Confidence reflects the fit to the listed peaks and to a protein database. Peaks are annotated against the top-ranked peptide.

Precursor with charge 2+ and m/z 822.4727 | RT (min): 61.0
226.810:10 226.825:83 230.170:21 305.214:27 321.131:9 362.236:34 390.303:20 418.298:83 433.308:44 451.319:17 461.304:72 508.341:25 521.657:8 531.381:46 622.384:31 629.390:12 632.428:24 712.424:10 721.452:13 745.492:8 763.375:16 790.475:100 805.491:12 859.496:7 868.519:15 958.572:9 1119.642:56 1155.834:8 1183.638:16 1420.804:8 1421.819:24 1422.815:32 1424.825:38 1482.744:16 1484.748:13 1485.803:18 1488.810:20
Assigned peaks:
ion	m/z
y1 +K[TMTpro]	451.319
y2 +G	508.341
y3 +N	622.384
y4 +V	721.452
y5 +F	868.519
y8 +PAM[Oxidation]	1183.638
b1 +[TMTpro]-G	362.236
b2 +V	461.304
b4 +PA	629.390
y8-CH4SO	1119.642
b6-CH4SO	859.496
b7-CH4SO	958.572
a2	433.308
precursor-CH4SO++	790.475
cleaved tag	305.214
Rank 1: [TMTpro]-GVPAM[Oxidation]FVNGK[TMTpro], probability 99%
Monoisotopic mass: 1642.9362 Da
Matched intensity: 48%
Bond coverage: 8 of 9
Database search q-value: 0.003
Measured neutral mass: 1642.931 Da
Order not fixed by the main ion series: P3-A4

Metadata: The digesting enzyme was trypsin. MS instrument: Orbitrap Fusion Lumos.